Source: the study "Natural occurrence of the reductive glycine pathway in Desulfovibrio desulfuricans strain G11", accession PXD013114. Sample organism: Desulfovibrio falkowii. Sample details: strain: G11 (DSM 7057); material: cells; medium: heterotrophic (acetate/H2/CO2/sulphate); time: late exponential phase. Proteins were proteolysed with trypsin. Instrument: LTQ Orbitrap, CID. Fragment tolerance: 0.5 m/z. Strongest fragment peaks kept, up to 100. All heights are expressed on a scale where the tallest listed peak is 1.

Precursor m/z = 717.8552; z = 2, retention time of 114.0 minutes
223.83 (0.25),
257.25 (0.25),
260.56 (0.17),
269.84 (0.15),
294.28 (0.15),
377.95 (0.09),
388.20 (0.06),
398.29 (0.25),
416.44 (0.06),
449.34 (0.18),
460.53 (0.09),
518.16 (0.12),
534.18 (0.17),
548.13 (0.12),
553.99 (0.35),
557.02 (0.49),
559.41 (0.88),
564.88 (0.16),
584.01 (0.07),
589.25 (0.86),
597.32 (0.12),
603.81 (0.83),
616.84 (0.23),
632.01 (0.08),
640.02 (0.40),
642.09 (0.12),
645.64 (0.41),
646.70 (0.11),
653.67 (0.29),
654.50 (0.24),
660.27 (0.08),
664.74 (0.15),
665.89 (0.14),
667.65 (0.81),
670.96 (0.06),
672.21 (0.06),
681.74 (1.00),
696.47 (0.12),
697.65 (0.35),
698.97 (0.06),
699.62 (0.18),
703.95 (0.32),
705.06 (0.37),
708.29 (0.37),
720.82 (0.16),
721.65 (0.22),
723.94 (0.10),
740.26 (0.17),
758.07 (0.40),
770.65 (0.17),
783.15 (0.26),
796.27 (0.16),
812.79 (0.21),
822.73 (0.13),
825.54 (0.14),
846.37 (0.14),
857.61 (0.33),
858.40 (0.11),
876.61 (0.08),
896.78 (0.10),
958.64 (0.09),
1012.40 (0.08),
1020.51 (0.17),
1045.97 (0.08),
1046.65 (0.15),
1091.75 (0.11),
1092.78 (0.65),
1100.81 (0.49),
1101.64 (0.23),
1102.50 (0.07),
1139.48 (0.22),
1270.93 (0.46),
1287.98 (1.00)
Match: DLNMDC(pam)IVAEIK
Certainty: 0.99
Also possible: none close
Mods: propionamide on C6; Molecular formula: C60H103N15O21S2; Monoisotopic mass: 1433.6894 Da; Matched intensity: 20%; Bond coverage: 7 of 11; Order not shown by the fragments: M4-D5, C6-I7, E10-K12
What each peak is: 460.53 [y4+] | 559.41 [y5+] | 589.25 [b5+] | 603.81 [y10++] | 660.27 [y11++] | 846.37 [y7+] | 876.61 [b7+] | 1046.65 [b9+] | 1092.78 [y9+]